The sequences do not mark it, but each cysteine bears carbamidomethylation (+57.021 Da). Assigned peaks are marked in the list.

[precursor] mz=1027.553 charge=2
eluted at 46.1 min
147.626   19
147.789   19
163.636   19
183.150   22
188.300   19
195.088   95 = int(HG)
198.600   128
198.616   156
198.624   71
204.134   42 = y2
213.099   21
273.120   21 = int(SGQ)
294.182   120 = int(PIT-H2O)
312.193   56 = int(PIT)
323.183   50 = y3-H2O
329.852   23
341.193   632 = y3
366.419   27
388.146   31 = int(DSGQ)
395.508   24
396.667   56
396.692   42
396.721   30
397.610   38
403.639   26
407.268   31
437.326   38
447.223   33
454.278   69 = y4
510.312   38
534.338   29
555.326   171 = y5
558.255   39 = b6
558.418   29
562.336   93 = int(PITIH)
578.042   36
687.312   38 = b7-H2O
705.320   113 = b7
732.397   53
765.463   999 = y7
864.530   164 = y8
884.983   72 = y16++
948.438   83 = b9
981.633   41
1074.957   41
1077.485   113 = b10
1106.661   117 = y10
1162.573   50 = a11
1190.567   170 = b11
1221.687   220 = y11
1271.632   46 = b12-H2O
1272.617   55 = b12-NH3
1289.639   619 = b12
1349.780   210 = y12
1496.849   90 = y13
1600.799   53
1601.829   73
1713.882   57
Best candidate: AVDSGQFKDEIVPITIHGK (0.99)
Elemental formula: C92H148N24O29 | Matched intensity: 78% | Cleavages seen: 12 of 18 | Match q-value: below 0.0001 | Protein: Acetyl-CoA C-acetyltransferase (atoB, A0A0B7GYD1) | Position in protein: 192-210 | Neutral mass: 2053.091 Da | Residues the ladder does not order: A1-D3, S4-Q6, P13-I14, G18-K19

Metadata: Experimental condition: organism: Treponema phagedenis; material: cell pellet. The digestion used trypsin. Acquired on Q Exactive.